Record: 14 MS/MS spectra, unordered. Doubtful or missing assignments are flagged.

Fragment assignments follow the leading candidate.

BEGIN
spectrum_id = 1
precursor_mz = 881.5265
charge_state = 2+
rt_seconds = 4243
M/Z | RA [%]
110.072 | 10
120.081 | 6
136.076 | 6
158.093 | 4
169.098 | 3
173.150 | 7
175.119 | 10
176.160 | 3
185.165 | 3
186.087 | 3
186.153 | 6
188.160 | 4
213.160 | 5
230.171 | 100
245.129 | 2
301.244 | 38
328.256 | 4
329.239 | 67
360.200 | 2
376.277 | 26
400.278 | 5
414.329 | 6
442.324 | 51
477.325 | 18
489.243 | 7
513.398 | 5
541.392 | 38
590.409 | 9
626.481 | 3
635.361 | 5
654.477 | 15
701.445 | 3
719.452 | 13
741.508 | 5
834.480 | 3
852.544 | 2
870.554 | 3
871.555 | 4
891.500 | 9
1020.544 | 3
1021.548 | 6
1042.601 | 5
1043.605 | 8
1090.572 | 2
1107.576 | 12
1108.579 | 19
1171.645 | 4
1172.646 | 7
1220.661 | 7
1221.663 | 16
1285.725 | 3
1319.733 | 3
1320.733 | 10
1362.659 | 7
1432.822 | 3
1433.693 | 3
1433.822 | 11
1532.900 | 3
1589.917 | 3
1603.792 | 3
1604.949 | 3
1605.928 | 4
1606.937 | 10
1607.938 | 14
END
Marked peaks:
185.165: internal-IV-CO
213.160: internal-IV
230.171: tag ion
301.244: a1
329.239: b1
376.277: y1
414.329: a2
442.324: b2
477.325: y2
513.398: a3
541.392: b3
590.409: y3
626.481: a4
654.477: b4
701.445: y4-H2O
719.452: y4
741.508: b5
834.480: y5
852.544: b6-H2O
870.554: b6
871.555: b6 isotope
891.500: y6
1020.544: y7
1021.548: y7 isotope
1042.601: b8
1043.605: b8 isotope
1107.576: y8
1108.579: y8 isotope
1171.645: b9
1172.646: b9 isotope
1220.661: y9
1221.663: y9 isotope
1319.733: y10
1320.733: y10 isotope
1432.822: y11
1433.822: y11 isotope
Putative peptide: (+229.16)-VIVISEGDELTK(+229.16) selected as M+1
Confidence: 0.99
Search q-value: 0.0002
Taxon: Drosophila melanogaster
Order not fixed by the main ion series: none

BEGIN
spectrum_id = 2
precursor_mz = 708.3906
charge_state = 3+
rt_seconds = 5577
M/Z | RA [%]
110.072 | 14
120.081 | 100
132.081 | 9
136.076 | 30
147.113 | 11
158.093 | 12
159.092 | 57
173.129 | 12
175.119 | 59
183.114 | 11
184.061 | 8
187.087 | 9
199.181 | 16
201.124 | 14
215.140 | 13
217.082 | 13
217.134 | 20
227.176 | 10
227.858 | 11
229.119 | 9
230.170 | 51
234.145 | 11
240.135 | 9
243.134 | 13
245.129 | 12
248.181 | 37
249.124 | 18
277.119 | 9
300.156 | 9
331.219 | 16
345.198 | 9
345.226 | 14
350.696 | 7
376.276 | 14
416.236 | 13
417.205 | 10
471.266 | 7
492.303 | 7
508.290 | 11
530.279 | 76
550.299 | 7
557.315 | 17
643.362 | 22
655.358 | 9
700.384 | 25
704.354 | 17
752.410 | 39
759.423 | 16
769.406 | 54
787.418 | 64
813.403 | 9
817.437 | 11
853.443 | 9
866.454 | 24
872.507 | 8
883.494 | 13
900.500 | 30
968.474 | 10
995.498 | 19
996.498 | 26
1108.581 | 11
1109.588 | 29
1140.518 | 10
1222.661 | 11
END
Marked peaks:
120.081: imm. F
136.076: imm. Y
158.093: y1-NH3
173.129: internal-SI-CO
175.119: y1
183.114: internal-SI-H2O
199.181: internal-II-CO
201.124: internal-SI
215.140: internal-LE-CO
217.134: internal-PF-CO
227.176: internal-II
230.170: tag ion
243.134: internal-LE
245.129: internal-PF
345.198: b1
345.226: y3
416.236: b2
508.290: y4
530.279: b3
643.362: b4
655.358: y5
700.384: b5
752.410: y6
759.423: a6
769.406: b6-H2O
787.418: b6
866.454: y7
872.507: a7
900.500: b7
995.498: y8
996.498: y8 isotope
1108.581: y9
1109.588: y9 isotope
Putative peptide: (+229.16)-DANIGSIILENPFYGLR selected as M+2
Confidence: 0.99
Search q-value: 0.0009
Taxon: Drosophila melanogaster
Order not fixed by the main ion series: G15-L16

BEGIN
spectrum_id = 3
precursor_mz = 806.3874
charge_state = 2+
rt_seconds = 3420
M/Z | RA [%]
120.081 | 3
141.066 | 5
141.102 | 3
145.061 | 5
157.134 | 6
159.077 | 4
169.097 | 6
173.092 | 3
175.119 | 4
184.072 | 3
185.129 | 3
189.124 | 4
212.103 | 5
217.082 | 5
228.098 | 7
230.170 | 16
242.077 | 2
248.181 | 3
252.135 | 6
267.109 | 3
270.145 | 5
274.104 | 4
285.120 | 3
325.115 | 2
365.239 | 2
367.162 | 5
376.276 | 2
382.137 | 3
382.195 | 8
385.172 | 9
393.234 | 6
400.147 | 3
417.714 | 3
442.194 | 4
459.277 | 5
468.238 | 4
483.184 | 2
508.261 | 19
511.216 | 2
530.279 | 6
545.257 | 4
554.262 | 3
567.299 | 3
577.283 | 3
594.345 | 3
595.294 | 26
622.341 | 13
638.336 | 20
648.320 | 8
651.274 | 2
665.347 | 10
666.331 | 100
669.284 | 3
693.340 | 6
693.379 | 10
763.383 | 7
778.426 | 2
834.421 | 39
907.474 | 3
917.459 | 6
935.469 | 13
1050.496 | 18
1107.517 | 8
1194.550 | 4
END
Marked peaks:
141.066: internal-SA-H2O
141.102: internal-AP-CO
145.061: internal-GS
157.134: internal-AL-CO
159.077: internal-SA
169.097: internal-AP
173.092: internal-AT
185.129: internal-AL
189.124: y2
217.082: internal-TD
230.170: tag ion
252.135: internal-PAT-H2O
270.145: internal-PAT
274.104: internal-DSA
365.239: a1
385.172: internal-PATD
393.234: b1
442.194: internal-PATDG
508.261: b2
567.299: a3
577.283: b3-H2O
595.294: b3
638.336: a4
648.320: b4-H2O
666.331: b4
763.383: b5
834.421: b6
907.474: a7
917.459: b7-H2O
935.469: b7
1050.496: b8
1107.517: b9
1194.550: b10
Putative peptide: (+229.16)-YDSAPATDGSGTALG
Confidence: 0.99
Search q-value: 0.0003
Taxon: Streptomyces avidinii
Order not fixed by the main ion series: G11-A13, L14-G15

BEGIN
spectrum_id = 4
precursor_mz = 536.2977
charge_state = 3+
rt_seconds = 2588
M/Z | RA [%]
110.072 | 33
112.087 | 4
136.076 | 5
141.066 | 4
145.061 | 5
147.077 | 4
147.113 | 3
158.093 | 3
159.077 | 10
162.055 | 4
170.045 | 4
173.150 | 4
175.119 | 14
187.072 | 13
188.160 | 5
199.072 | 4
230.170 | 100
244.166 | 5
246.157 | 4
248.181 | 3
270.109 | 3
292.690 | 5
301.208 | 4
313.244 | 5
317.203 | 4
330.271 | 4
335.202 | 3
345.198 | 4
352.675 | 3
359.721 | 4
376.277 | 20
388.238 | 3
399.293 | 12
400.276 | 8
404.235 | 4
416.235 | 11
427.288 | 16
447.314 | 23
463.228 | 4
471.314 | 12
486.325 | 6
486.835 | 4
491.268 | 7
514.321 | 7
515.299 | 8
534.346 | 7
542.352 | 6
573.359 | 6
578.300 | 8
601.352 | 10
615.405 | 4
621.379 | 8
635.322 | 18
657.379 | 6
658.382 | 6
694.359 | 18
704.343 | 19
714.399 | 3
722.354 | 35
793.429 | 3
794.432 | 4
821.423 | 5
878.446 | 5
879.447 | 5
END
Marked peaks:
230.170: tag ion
301.208: b1
376.277: y1
400.276: b2
447.314: y2
471.314: b3
534.346: y3
542.352: b4
621.379: y4
657.379: b5
714.399: b6
Putative peptide: (+229.16)-AVAAN(+0.98)GGGSASSAK(+229.16)
Confidence: 0.99
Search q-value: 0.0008
Taxon: Drosophila melanogaster
Order not fixed by the main ion series: G7-A10

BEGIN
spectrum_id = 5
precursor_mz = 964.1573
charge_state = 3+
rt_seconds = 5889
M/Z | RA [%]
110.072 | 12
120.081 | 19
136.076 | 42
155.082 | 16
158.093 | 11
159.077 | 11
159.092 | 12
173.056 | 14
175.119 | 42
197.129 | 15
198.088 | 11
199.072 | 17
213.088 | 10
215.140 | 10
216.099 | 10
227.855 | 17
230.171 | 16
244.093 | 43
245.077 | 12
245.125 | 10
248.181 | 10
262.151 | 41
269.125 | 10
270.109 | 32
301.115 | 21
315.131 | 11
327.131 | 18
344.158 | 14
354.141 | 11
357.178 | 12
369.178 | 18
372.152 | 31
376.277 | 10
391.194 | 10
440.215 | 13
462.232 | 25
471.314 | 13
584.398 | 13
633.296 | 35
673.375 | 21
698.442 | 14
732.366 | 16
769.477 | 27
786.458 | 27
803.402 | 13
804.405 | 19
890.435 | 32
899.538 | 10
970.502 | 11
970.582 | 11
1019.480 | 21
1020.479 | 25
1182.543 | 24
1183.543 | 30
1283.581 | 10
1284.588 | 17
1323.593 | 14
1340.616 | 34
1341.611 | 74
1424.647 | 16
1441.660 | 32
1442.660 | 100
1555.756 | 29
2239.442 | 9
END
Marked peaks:
136.076: imm. Y
158.093: y1-NH3
175.119: y1
230.171: tag ion
471.314: b2
584.398: b3
698.442: b4
769.477: b5
970.502: y8
Putative peptide: (+229.16)-QLLNAYADEAATEDAIYYLGEGLR selected as M+2
Confidence: 0.80
Other possibilities: other, 0.20

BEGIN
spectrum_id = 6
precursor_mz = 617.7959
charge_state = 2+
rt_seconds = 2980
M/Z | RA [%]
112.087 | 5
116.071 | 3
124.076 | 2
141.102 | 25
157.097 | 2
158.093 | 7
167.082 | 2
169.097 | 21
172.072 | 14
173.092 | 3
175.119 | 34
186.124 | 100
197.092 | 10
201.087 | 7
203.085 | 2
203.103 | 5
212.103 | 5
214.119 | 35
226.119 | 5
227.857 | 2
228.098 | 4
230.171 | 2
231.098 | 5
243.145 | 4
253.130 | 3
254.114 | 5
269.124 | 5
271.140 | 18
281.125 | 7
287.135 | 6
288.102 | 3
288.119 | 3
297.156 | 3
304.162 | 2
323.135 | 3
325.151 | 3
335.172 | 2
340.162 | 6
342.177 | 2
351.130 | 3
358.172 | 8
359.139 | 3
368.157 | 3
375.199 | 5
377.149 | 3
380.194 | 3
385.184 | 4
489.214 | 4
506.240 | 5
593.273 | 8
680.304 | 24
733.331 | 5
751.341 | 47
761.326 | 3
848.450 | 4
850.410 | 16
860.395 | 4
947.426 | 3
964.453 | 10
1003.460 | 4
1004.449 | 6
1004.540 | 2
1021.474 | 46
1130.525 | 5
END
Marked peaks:
112.087: imm. R-NH3
157.097: internal-VG
158.093: y1-NH3
172.072: internal-GN
173.092: internal-AE-CO
175.119: y1
186.124: a2
197.092: b2-NH3
201.087: internal-AE
203.085: internal-MA
214.119: b2
243.145: a3
253.130: b3-H2O
254.114: b3-NH3
271.140: b3
287.135: y2-NH3
304.162: y2
342.177: internal-GNVA
358.172: y3-NH3
368.157: b4-NH3
375.199: y3
377.149: internal-ASSM
385.184: b4
489.214: y4-NH3
506.240: y4
593.273: y5
680.304: y6
733.331: y7-H2O
751.341: y7
850.410: y8
860.395: b9
947.426: y9-NH3
964.453: y9
1003.460: y10-H2O
1004.449: y10-NH3
1021.474: y10
Putative peptide: NVGNVASSMAER
Confidence: 0.99
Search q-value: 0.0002
Taxon: Drosophila melanogaster
Order not fixed by the main ion series: N1-V2

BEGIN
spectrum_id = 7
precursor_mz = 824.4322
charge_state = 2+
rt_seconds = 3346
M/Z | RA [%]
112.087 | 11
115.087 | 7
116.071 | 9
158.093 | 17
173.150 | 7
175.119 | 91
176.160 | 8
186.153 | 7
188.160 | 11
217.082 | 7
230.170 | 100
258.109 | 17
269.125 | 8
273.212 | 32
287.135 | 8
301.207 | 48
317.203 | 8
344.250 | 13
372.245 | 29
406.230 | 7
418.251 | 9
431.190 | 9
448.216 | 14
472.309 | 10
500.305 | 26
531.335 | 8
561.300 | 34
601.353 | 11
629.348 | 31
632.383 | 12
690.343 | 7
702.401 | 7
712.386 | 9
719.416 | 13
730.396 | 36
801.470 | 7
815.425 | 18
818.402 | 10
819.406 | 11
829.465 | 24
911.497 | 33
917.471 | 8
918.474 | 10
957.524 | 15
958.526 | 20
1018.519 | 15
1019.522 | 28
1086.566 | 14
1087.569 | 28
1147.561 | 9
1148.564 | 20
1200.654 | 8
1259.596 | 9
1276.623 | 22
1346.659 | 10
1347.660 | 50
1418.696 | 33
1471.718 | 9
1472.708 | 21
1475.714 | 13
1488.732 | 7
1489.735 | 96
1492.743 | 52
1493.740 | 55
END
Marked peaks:
112.087: imm. R-NH3
158.093: y1-NH3
175.119: y1
217.082: internal-SE
230.170: tag ion
258.109: internal-QE
273.212: a1
287.135: y2-NH3
301.207: b1
344.250: a2
372.245: b2
431.190: y4-NH3
448.216: y4
472.309: a3
500.305: b3
561.300: y5
601.353: a4
629.348: b4
690.343: y6
702.401: a5
712.386: b5-H2O
730.396: b5
801.470: a6
815.425: precursor-NH3++
818.402: y7
819.406: y7 isotope
829.465: b6
917.471: y8
918.474: y8 isotope
957.524: b7
958.526: b7 isotope
1018.519: y9
1019.522: y9 isotope
1086.566: b8
1087.569: b8 isotope
1147.561: y10
1148.564: y10 isotope
1346.659: y12
1347.660: y12 isotope
Putative peptide: (+229.16)-AAQETVQELGSER selected as M+1
Confidence: 0.99
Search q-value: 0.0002
Order not fixed by the main ion series: G10-E12

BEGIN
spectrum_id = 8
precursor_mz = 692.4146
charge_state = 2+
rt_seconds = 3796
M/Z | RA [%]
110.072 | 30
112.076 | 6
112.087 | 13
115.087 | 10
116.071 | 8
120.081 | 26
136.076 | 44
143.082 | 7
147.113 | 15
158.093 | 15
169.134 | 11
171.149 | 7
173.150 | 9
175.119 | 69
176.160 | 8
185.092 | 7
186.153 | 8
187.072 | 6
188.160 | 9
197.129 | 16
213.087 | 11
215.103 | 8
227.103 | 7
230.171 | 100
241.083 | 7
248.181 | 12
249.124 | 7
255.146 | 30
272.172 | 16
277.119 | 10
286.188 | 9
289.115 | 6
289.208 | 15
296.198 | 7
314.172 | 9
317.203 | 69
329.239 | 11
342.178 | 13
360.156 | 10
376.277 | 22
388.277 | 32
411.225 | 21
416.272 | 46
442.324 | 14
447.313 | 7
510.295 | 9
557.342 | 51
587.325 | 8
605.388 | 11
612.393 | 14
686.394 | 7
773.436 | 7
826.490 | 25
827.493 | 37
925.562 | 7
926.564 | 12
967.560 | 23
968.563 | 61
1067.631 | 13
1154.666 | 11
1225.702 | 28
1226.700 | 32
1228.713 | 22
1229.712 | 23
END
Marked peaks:
112.087: imm. R-NH3
158.093: y1-NH3
175.119: y1
230.171: tag ion
255.146: y2-NH3
272.172: y2
289.208: a1
296.198: internal-VPV
314.172: internal-VVD
317.203: b1
342.178: y3-NH3
388.277: a2
411.225: internal-PVVD
416.272: b2
510.295: internal-PVVDV
557.342: y5
612.393: b4
826.490: b6
827.493: b6 isotope
925.562: b7
926.564: b7 isotope
967.560: y9
968.563: y9 isotope
Putative peptide: (+229.16)-SVPVVDVVSPR selected as M+1
Confidence: 0.99
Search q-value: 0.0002
Taxon: Drosophila melanogaster
Order not fixed by the main ion series: P3-V4, V5-D6, V8-S9

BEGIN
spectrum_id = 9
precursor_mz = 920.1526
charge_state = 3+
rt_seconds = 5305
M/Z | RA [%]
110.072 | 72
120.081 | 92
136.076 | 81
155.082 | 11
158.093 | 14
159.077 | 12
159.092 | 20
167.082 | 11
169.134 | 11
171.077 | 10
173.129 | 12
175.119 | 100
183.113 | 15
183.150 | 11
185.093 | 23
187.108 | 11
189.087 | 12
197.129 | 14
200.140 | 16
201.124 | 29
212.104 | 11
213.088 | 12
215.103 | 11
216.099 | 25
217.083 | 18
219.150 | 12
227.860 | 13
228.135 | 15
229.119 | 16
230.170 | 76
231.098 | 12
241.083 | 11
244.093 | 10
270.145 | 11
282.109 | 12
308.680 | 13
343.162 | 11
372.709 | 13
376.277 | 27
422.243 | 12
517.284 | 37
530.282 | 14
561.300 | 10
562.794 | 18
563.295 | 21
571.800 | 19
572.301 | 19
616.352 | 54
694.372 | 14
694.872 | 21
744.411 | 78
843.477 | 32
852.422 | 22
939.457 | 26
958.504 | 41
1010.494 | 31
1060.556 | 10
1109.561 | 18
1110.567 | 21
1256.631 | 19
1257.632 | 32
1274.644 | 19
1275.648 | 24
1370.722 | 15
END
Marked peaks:
120.081: imm. F
136.076: imm. Y
158.093: y1-NH3
159.077: internal-AS
173.129: internal-TV-CO
175.119: y1
183.113: internal-TV-H2O
187.108: internal-VD-CO
189.087: internal-DT-CO
200.140: internal-VQ-CO
201.124: internal-TV
213.088: internal-ET-H2O
215.103: internal-VD
216.099: internal-TN
217.083: internal-DT
228.135: internal-VQ
229.119: internal-LD
230.170: tag ion
231.098: internal-ET
343.162: internal-QVD
517.284: b3
561.300: y5
616.352: b4
744.411: b5
843.477: b6
852.422: y8
939.457: y9
958.504: b7
1010.494: y10
1109.561: y11
1110.567: y11 isotope
1256.631: y12
1257.632: y12 isotope
1274.644: b10
1275.648: b10 isotope
Putative peptide: (+229.16)-GETVQVDTTNILFVASGAYTGLDR selected as M+2
Confidence: 0.99
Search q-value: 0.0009
Taxon: Drosophila melanogaster
Order not fixed by the main ion series: G1-T3, T8-N10, G17-Y19, T20-D23

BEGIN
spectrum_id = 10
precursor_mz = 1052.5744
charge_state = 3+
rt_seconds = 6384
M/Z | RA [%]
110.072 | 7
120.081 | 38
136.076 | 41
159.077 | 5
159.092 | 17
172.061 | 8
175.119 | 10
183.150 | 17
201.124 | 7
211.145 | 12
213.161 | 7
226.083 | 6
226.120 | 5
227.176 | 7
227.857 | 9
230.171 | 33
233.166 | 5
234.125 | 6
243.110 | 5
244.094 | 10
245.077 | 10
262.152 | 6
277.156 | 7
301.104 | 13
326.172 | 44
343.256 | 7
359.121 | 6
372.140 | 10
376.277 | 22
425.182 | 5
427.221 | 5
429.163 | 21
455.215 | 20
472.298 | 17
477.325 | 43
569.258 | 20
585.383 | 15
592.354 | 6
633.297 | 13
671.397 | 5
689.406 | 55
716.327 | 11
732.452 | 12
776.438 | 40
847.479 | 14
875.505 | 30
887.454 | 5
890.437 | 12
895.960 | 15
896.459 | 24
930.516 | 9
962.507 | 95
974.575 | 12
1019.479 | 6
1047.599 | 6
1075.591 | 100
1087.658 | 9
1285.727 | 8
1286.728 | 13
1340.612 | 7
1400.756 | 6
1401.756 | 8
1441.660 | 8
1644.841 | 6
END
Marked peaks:
120.081: imm. F
136.076: imm. Y
183.150: internal-LP-CO
211.145: internal-LP
213.161: internal-LV
226.083: internal-EN-H2O
227.176: internal-IL
230.171: tag ion
244.094: internal-EN
245.077: internal-DE
277.156: internal-YI
326.172: internal-DLP
343.256: b1
359.121: internal-DEN
376.277: y1
425.182: internal-NFY
455.215: internal-PLDE
472.298: b2
477.325: y2
569.258: internal-PLDEN
585.383: b3
592.354: y3
671.397: y4-H2O
689.406: y4
716.327: internal-PLDENF
732.452: b4
776.438: y5
847.479: b5
875.505: y6
962.507: b6
974.575: y7
1047.599: a7
1075.591: b7
1087.658: y8
1285.727: b9
1286.728: b9 isotope
1400.756: b10
1401.756: b10 isotope
Putative peptide: (+229.16)-LELFDDLPLDENFYILVVSPDTK(+229.16) selected as M+2
Confidence: 0.99
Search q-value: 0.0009
Taxon: Drosophila melanogaster
Order not fixed by the main ion series: P8-L9, E11-I15

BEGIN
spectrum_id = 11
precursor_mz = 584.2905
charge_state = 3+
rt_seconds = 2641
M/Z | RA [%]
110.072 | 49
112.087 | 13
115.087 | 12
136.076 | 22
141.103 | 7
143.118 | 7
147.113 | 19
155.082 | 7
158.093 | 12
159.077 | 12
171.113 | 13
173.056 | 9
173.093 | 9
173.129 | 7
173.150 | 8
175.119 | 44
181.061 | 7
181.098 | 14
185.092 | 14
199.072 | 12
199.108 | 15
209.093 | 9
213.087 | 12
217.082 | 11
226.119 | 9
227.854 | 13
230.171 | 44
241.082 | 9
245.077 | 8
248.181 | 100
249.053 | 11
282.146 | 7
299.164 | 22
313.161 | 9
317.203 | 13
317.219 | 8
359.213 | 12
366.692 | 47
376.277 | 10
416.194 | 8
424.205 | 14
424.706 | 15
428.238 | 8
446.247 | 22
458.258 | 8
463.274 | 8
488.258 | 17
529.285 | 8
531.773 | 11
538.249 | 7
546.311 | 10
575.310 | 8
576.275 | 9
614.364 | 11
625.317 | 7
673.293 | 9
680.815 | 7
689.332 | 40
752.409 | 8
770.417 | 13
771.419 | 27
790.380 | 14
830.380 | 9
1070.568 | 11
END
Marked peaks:
112.087: imm. R-NH3
158.093: y1-NH3
175.119: y1
230.171: tag ion
317.203: b1
366.692: y6++
424.205: y7++
424.706: y7++ isotope
428.238: b2-H2O
446.247: b2
529.285: y4-NH3
546.311: y4
689.332: b4
790.380: b5
830.380: y7-NH3
Putative peptide: (+229.16)-SEQDTLDGETNRR selected as M+1
Confidence: 0.99
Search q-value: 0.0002
Taxon: Drosophila melanogaster
Order not fixed by the main ion series: Q3-D4, G8-E9, T10-R12

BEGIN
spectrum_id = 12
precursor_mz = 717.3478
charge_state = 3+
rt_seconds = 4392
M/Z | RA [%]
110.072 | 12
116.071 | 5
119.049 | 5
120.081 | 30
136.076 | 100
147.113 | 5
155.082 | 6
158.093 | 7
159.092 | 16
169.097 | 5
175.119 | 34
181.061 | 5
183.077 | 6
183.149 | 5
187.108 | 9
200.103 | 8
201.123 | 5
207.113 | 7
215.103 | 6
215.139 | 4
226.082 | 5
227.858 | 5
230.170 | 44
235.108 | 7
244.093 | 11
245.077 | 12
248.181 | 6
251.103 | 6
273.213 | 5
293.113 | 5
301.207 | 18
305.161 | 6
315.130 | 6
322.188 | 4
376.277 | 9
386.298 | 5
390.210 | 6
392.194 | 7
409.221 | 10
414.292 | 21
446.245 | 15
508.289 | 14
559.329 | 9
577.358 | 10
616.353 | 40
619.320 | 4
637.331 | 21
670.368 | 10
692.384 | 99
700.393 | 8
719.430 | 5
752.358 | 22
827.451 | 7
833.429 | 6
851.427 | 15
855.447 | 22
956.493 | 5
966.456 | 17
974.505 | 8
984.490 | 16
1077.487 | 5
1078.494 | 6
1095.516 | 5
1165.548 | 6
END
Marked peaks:
120.081: imm. F
136.076: imm. Y
158.093: y1-NH3
169.097: internal-VS-H2O
175.119: y1
187.108: internal-VS
200.103: internal-AQ
207.113: internal-SF-CO
215.103: internal-DV
230.170: tag ion
235.108: internal-SF
244.093: internal-QD
245.077: internal-DE
273.213: a1
293.113: internal-YE
301.207: b1
305.161: y2-NH3
315.130: internal-AQD
322.188: y2
386.298: a2
392.194: y3-NH3
409.221: y3
414.292: b2
508.289: y4
577.358: b3
619.320: y5-H2O
637.331: y5
692.384: b4
752.358: y6
827.451: a5
851.427: y7
855.447: b5
956.493: a6
966.456: y8
984.490: b6
1077.487: y9-NH3
1078.494: y9-NH3 isotope
1165.548: y10
Putative peptide: (+229.16)-AIYDYEAQDVDEVSFR selected as M+1
Confidence: 0.99
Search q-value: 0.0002
Taxon: Drosophila melanogaster
Order not fixed by the main ion series: A7-Q8

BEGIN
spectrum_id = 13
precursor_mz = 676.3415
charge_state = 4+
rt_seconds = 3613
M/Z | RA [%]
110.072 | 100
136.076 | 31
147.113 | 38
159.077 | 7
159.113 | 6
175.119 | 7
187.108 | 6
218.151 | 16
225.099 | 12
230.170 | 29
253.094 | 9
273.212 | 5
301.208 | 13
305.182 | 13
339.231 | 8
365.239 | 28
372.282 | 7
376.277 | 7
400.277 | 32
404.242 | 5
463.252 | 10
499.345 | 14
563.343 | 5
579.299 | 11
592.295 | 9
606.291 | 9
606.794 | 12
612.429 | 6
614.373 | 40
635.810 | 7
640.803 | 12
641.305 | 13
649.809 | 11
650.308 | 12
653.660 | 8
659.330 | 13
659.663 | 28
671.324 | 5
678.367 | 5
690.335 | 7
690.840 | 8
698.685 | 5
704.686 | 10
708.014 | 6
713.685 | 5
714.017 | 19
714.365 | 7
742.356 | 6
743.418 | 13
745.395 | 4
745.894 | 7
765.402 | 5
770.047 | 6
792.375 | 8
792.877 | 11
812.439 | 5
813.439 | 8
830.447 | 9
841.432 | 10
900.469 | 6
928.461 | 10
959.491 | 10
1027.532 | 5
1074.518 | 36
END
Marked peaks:
110.072: imm. H
136.076: imm. Y
159.077: internal-SA
159.113: internal-SV-CO
187.108: internal-SV
225.099: internal-HS
230.170: tag ion
253.094: internal-DH
273.212: a1
301.208: b1
372.282: a2
376.277: y1
400.277: b2
499.345: b3
606.291: b9++
606.794: b9++ isotope
614.373: b4
640.803: b10-H2O++
641.305: b10-H2O++ isotope
649.809: b10++
650.308: b10++ isotope
690.335: b11-H2O++
690.840: b11-H2O++ isotope
743.418: b5
745.395: y12++
745.894: y12++ isotope
792.375: b13++
792.877: b13++ isotope
812.439: b6-H2O
813.439: b6-H2O isotope
830.447: b6
959.491: b7
1074.518: b8
Putative peptide: (+229.16)-AVVDESEDHSVADYYVSASAK(+229.16) selected as M+2
Confidence: 0.99
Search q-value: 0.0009
Taxon: Drosophila melanogaster
Order not fixed by the main ion series: V11-D13, Y14-A20

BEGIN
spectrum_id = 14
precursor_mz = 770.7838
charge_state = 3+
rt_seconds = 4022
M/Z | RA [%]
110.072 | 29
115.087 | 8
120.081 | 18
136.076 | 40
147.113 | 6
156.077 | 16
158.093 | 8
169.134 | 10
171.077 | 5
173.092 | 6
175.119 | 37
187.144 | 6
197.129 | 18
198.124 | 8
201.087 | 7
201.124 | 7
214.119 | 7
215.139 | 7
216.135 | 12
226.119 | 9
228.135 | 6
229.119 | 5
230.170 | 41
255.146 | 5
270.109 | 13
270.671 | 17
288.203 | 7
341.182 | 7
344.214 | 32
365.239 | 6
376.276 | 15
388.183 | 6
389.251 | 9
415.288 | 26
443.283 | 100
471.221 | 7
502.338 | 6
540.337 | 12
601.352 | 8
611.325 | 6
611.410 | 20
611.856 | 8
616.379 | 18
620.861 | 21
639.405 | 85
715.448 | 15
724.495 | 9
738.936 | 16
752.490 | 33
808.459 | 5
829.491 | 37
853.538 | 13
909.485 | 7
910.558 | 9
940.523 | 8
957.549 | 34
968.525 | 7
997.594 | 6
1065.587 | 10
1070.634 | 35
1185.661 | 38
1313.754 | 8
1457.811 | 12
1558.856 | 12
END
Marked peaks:
158.093: y1-NH3
175.119: y1
214.119: b2
230.170: tag ion
288.203: y2
389.251: y3
471.221: internal-DLQN
502.338: y4
611.856: b10-H2O++
616.379: y5
620.861: b10++
715.448: y6
829.491: y7
940.523: y8-NH3
957.549: y8
1070.634: y9
1185.661: y10
Putative peptide: NVPVITGSK(+229.16)DLQNVNITLR
Confidence: 0.99
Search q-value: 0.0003
Taxon: Drosophila melanogaster
Order not fixed by the main ion series: N1-V2, P3-K9

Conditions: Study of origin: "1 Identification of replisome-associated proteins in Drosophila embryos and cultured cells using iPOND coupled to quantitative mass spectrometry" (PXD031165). Species: Drosophila melanogaster. EdU pulse (about 10 min) or thymidine chase (30 min), formaldehyde fixation, click biotinylation, streptavidin capture; trypsin digestion, TMT10plex labelling, MudPIT LC-MS/MS on Exploris 480 (embryos) or Q Exactive HF (S2 cells), Proteome Discoverer search results. Sample details: extract: iPOND streptavidin pull-down of EdU-labelled nascent chromatin; multiplexed conditions: EdU pulse and thymidine chase replicates. The digest was prepared with trypsin. Fragmentation mode: HCD.